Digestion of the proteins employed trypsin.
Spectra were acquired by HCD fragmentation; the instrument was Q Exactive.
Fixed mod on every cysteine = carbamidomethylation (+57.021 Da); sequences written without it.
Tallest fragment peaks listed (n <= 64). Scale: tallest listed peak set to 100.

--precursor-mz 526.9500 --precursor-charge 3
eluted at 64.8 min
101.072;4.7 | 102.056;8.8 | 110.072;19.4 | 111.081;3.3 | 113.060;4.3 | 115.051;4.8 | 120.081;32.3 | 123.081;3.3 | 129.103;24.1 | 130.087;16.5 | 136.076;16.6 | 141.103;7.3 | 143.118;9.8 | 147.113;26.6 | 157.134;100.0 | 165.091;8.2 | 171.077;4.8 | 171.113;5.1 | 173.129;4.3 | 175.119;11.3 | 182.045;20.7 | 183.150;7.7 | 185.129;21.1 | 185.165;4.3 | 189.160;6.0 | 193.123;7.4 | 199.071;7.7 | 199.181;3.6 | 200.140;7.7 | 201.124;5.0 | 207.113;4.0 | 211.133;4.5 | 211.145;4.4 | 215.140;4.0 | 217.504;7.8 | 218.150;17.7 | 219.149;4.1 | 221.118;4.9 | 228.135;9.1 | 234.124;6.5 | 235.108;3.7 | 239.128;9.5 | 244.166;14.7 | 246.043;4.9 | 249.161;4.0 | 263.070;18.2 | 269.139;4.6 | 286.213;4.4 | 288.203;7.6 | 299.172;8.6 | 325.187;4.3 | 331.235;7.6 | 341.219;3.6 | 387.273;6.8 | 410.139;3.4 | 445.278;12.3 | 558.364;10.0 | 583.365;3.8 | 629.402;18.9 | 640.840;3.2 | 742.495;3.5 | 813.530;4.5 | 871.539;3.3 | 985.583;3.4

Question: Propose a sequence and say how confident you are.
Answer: AIDM(+15.99)FNK(+114.04)AINLAK (confident, 99%)

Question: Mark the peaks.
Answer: 147.113 (y1), 218.150 (y2), 331.235 (y3), 445.278 (y4), 558.364 (y5), 629.402 (y6), 871.539 (y7), 985.583 (y8), 185.129 (b2), 129.103 (y1-H2O), 130.087 (y1-NH3), 200.140 (y2-H2O), 201.124 (y2-NH3), 157.134 (a2), 228.135 (int(IN)), 263.070 (int(DM(+15.99))), 299.172 (int(AIN)), 341.219 (int(INL)), 410.139 (int(DM(+15.99)F)), 120.081 (immonium F)

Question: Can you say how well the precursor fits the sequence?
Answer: Theoretical m/z = 526.9485, thus error = +2.9 ppm.

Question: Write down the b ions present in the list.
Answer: b2.

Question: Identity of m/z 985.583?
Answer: m/z 985.583 is y8: the last 8 residues (NKAINLAK), charge 1+.